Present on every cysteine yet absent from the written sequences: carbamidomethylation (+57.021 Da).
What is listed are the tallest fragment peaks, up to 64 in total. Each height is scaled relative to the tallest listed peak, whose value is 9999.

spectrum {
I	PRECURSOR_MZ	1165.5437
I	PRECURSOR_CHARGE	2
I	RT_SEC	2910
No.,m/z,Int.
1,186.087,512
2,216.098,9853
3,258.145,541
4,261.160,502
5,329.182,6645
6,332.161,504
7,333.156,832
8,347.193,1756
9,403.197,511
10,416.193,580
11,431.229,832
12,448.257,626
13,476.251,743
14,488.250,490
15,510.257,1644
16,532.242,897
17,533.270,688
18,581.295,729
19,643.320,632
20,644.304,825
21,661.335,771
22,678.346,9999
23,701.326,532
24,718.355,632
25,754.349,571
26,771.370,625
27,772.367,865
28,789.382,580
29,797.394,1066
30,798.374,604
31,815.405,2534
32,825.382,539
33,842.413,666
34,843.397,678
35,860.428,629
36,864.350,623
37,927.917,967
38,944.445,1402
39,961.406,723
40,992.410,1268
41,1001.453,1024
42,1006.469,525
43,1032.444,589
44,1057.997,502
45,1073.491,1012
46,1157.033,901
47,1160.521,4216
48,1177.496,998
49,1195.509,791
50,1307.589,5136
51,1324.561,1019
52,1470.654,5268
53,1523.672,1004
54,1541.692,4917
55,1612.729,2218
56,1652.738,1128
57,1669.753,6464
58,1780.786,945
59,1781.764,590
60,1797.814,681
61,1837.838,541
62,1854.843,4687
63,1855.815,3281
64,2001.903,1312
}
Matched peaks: 347.19: y3 +AEK, 510.26: y4 +Y, 581.30: y5 +A, 678.35: y6 +P, 815.41: y7 +H, 944.45: y8 +E, 1073.49: y9 +E, 1160.52: y10 +S, 1307.59: y11 +F, 1470.65: y12 +Y, 1541.69: y13 +A, 1612.73: y14 +A, 1669.75: y15 +G, 1797.81: y16 +Q, 1854.84: y17 +G, 927.92: y17++, 2001.90: y18 +F, 1001.45: y18++, 1058.00: y19++ +L, 216.10: b2 +TN, 329.18: b3 +L, 476.25: b4 +F, 533.27: b5 +G, 661.34: b6 +Q, 718.36: b7 +G, 789.38: b8 +A, 860.43: b9 +A, 1652.74: b15, 258.15: y2-H2O, 797.39: y7-H2O, 798.37: y7-NH3, 1523.67: y13-H2O, 1780.79: y16-NH3, 643.32: b6-H2O, 644.30: b6-NH3, 701.33: b7-NH3, 772.37: b8-NH3, 842.41: b9-H2O, 843.40: b9-NH3, 1006.47: b10-NH3, 448.26: a4, 1157.03: parent-NH3++, 186.09: int. GQ, 261.16: int. LF, 332.16: int. PAY, 333.16: int. FGQ, 403.20: int. PAYA, 532.24: int. PAYAE
Plausible peptides: {"TNLFGQGAAYFSEEHPAYAEK": "99%"}
PTMs: none
Molecular formula: C106H148N26O34
Theoretical neutral mass: 2329.0651 Da
Protein: 3-ketoacyl-acyl carrier protein oxidoreductase (Partial match) (FRAAL3642, Q0RJM7)
Position in protein: 309-329
Organism: Frankia alni
Precursor neutral mass: 2329.073 Da

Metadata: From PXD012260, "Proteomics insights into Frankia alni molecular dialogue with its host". The sample derives from Frankia alni ACN14a. Conditions of this sample: strain: ACN14a. Digestion protease: trypsin. Instrument: Q Exactive.